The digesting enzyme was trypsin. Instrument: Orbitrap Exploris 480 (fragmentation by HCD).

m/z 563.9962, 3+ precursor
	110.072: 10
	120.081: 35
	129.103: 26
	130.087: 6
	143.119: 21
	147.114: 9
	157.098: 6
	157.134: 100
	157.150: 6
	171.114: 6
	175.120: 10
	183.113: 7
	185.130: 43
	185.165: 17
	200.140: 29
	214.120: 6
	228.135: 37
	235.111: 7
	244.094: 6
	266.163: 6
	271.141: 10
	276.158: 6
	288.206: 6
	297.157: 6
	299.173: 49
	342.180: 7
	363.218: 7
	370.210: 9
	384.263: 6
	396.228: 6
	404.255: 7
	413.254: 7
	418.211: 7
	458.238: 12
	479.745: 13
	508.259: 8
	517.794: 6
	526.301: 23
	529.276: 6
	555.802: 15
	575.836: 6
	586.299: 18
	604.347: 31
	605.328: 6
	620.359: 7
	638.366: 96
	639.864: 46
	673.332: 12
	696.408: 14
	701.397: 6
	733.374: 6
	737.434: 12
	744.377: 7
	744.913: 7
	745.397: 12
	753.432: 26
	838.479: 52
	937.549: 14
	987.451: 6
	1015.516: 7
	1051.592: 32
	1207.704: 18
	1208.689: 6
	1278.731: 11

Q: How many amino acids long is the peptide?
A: It contains 16 residues.

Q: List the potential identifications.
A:
1. ALNLAGVNVTVPHKEK: almost certain, 99%

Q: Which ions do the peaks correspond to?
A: 147.11 = y1 | 276.16 = y2 | 404.26 = y3 | 638.37 = y5 | 737.43 = y6 | 838.48 = y7 | 937.55 = y8 | 1051.59 = y9 | 526.30 = y9++ | 575.84 = y10++ | 604.35 = y11++ | 1278.73 = y12 | 639.86 = y12++ | 696.41 = y13++ | 185.13 = b2 | 299.17 = b3 | 753.43 = b8 | 129.10 = y1-H2O | 130.09 = y1-NH3 | 620.36 = y5-H2O | 744.91 = y14-NH3++ | 157.13 = a2 | 157.10 = internal GV | 200.14 = internal LN-CO | 214.12 = internal VN | 228.14 = internal LN | 266.16 = internal HK | 271.14 = internal GVN | 342.18 = internal AGVN | 363.22 = internal PHK | 370.21 = internal GVNV | 110.07 = immonium H